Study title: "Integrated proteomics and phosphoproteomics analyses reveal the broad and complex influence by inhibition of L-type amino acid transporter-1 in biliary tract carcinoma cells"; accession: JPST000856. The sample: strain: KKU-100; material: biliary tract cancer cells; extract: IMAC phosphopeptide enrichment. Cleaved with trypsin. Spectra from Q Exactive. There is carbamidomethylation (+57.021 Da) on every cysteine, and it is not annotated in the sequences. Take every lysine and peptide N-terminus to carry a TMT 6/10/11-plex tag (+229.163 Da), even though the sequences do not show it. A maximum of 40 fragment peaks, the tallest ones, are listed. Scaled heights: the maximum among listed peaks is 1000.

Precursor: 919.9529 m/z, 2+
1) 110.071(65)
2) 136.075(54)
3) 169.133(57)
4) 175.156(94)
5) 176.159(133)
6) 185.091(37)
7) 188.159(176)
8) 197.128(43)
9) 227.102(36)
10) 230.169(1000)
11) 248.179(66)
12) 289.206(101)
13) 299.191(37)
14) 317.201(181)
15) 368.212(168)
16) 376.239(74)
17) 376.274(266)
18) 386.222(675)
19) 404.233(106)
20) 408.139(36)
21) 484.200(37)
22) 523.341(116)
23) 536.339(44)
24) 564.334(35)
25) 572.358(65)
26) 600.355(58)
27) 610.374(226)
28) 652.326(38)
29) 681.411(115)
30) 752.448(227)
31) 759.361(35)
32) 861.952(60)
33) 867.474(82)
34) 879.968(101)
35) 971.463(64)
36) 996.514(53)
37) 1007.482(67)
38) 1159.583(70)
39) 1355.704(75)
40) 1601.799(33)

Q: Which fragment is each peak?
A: 376.274 (y1 +K); 523.341 (y2 +F); 610.374 (y3 +S); 681.411 (y4 +A); 752.448 (y5 +A); 867.474 (y6 +D); 996.514 (y7 +E); 1159.583 (y8 +Y); 1355.704 (y10 +PV); 317.201 (b1 +S); 484.200 (b2 +S(ph)); 386.222 (b2-H3PO4); 289.206 (a1); 169.133 (internal-PV-CO); 197.128 (internal-PV); 408.139 (internal-YED); 136.075 (immonium Y); 230.169 (intact tag)

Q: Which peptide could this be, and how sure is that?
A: SS(ph)PVYEDAASFK (90%); or SSPVY(ph)EDAASFK (5%)